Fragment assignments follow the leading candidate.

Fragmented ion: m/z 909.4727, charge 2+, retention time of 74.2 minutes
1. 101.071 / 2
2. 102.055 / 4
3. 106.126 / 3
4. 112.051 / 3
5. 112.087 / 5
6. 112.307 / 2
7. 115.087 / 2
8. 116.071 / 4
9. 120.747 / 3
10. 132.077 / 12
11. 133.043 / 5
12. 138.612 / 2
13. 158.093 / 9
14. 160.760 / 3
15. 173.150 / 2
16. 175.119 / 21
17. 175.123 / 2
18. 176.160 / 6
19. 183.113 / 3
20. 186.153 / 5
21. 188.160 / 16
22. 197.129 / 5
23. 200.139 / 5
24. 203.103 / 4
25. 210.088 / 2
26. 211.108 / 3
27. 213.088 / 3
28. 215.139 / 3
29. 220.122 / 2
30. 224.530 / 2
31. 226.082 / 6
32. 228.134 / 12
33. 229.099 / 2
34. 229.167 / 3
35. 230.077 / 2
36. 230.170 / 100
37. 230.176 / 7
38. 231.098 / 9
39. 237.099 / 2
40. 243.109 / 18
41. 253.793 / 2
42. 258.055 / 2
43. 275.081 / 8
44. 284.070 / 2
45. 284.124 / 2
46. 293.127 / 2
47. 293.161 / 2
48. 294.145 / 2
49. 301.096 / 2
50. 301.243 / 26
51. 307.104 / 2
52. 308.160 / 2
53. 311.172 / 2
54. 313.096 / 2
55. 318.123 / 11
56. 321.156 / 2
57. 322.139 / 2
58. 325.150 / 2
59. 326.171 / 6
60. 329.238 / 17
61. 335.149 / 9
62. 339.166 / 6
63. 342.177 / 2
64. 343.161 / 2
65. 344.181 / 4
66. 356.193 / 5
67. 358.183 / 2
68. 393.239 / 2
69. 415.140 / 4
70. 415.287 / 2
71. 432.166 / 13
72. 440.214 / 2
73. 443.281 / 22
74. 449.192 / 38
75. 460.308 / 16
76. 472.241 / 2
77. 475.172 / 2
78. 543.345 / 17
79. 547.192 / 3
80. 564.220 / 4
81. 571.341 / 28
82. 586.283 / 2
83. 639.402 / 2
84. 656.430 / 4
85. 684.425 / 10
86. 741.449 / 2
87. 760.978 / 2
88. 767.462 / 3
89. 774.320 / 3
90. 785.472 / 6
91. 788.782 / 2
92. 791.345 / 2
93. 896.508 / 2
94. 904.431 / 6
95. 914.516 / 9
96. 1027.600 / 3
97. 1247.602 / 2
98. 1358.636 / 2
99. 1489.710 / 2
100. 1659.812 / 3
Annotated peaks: 175.12 is y(1) +R; 335.15 is y(2) +C[Carbamidomethyl]; 449.19 is y(3) +N; 564.22 is y(4) +D; 791.35 is y(6) +NL; 904.43 is y(7) +L; 1247.60 is y(10) +ITE; 1489.71 is y(12) +NQ; 329.24 is b(1) +[TMT6plex]-V; 443.28 is b(2) +N; 571.34 is b(3) +Q; 684.43 is b(4) +I; 785.47 is b(5) +T; 914.52 is b(6) +E; 1027.60 is b(7) +L; 158.09 is y(1)-NH3; 318.12 is y(2)-NH3; 432.17 is y(3)-NH3; 547.19 is y(4)-NH3; 774.32 is y(6)-NH3; 1358.64 is y(11)-NH3; 767.46 is b(5)-H2O; 896.51 is b(6)-H2O; 301.24 is a(1); 415.29 is a(2); 543.35 is a(3); 656.43 is a(4); 197.13 is internal-IT-H2O; 200.14 is internal-LN-CO; 203.10 is internal-TE-CO; 213.09 is internal-TE-H2O; 215.14 is internal-IT; 228.13 is internal-LN; 230.08 is internal-DN; 231.10 is internal-TE; 243.11 is internal-NQ; 275.08 is internal-NC[Carbamidomethyl]; 326.17 is internal-ITE-H2O; 343.16 is internal-NLD; 344.18 is internal-ITE; 356.19 is internal-NQI; 472.24 is internal-QITE; 101.07 is imm Q; 102.06 is imm E; 112.09 is imm R-NH3; 133.04 is imm C(cam); 230.17 is cleaved tag
ID: [TMT6plex]-VNQITELNLDNC[Carbamidomethyl]R
Confidence: 99%
Also possible: none
Elemental formula: C72[13C]4H129N22[15N]O26S
Mass error: +0.2 ppm
Share of listed intensity explained: 73%
Measured neutral mass: 1816.931 Da
Order taken from the database: N8-L9

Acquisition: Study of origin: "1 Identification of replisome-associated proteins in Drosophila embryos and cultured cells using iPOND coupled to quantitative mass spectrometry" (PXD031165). Source organism: Drosophila melanogaster. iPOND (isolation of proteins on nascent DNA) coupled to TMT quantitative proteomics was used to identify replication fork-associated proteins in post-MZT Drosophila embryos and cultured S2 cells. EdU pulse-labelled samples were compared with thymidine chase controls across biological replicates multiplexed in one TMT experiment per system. The sample: material: whole embryos; time: 3-5 h after egg laying (post-MZT); extract: iPOND streptavidin pull-down of EdU-labelled nascent chromatin; multiplexed conditions: EdU pulse and thymidine chase replicates. For digestion, trypsin was used. The peptide ions were fragmented by HCD.